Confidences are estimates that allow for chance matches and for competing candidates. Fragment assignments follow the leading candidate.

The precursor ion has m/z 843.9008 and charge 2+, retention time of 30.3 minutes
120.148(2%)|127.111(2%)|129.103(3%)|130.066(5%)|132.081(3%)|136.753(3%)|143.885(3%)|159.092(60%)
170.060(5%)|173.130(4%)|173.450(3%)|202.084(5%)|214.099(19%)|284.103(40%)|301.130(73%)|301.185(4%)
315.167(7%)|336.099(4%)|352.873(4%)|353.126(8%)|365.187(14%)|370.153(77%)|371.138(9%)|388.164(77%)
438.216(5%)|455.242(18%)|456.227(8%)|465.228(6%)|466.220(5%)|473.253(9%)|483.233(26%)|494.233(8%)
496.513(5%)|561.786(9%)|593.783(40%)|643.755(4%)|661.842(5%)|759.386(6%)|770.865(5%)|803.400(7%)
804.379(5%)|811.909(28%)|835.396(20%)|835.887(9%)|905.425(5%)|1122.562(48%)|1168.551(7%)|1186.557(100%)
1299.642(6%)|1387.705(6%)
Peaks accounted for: 365.187 y3, 494.233 y4, 759.386 y6, 1186.557 y10, 593.783 y10++, 1299.642 y11, 301.130 b2, 388.164 b3, 129.103 y1-H2O, 1122.562 y10-CH4SO, 1168.551 y10-H2O, 561.786 y10-CH4SO++, 284.103 b2-NH3, 370.153 b3-H2O, 371.138 b3-NH3, 483.233 b4-H2O, 811.909 precursor-CH4SO++, 835.396 precursor-NH3++, 202.084 internal NS, 315.167 internal NSL, 159.092 immonium W
Peptide matches:
#1 WNSLPSENHKEM(ox)AK [good, 90%]
Modified residues: oxidation on M12 | Precursor error: +2.3 ppm | Intensity explained: 80% | Taxon: Homo sapiens | Stretches of unproven order: W1-N2, P5-N8, H9-K10, M12-K14

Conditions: Sample species: Homo sapiens. Enzyme: trypsin. These are HCD spectra.